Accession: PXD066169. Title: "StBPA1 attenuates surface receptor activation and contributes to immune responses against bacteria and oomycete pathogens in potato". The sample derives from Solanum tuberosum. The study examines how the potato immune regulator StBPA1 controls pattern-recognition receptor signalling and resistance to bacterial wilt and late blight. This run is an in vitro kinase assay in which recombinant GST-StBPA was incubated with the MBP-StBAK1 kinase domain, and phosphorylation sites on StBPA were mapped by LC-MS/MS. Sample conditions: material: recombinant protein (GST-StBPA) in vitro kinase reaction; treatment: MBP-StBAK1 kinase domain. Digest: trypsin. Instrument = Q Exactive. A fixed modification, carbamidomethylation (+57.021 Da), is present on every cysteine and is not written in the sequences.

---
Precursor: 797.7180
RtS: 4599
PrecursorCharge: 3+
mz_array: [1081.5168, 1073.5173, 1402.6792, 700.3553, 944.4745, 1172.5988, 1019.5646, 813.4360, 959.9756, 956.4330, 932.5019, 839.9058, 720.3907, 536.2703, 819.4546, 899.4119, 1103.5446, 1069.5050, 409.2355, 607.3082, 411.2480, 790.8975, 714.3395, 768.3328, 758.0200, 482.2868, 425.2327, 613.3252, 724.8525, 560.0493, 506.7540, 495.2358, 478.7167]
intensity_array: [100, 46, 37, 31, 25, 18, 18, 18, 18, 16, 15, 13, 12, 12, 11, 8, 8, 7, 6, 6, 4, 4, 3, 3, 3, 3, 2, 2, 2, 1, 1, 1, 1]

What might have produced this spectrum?
  TQGGELQFQTEVEMISMAVHR, probability 99%

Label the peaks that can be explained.
| m/z | ion |
|---|---|
| 411.2480 | y3+ |
| 482.2868 | y4+ |
| 613.3252 | y5+ |
| 700.3553 | y6+ |
| 813.4360 | y7+ |
| 944.4745 | y8+ |
| 1073.5173 | y9+ |
| 1172.5988 | y10+ |
| 1402.6792 | y12+ |
| 959.9756 | y16++ |
| 1081.5168 | y19++ |
| 714.3395 | b7+ |

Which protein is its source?
Protein kinase domain-containing protein (KY290_006585, A0ABQ7WHE7), residues 326 to 346; it is shared, with other genes numbering 5.

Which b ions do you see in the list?
b7.

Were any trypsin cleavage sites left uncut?
None present.

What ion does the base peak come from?
Ion y19++ is the peak at m/z 1081.5168: the last 19 residues (GGELQFQTEVEMISMAVHR), charge 2+.